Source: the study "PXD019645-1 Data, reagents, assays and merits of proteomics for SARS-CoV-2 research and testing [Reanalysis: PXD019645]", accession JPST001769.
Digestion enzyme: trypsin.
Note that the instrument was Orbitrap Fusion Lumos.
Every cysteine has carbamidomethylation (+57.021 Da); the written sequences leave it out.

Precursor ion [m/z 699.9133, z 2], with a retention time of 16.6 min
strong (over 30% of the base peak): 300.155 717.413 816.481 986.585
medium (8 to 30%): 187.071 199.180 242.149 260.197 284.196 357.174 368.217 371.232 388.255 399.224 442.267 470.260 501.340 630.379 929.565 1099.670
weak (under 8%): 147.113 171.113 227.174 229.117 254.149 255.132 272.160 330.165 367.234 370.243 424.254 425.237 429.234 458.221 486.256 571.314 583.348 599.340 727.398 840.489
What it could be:
1) ADLLGIVSELQLK	0.99
Calculated monoisotopic mass: 1397.8130 Da
Labelled peaks:
147.113 → y1
171.113 → int LG
187.071 → b2
199.180 → int LL-CO
227.174 → int LL
229.117 → int DL
242.149 → int LQ
260.197 → y2
272.160 → a3
284.196 → int LLG
300.155 → b3
330.165 → int SEL
370.243 → y3-H2O
371.232 → y3-NH3
388.255 → y3
399.224 → int DLLG
429.234 → int IVSE
442.267 → a5
458.221 → int SELQ
470.260 → b5
501.340 → y4
583.348 → b6
630.379 → y5
717.413 → y6
816.481 → y7
929.565 → y8
986.585 → y9
1099.670 → y10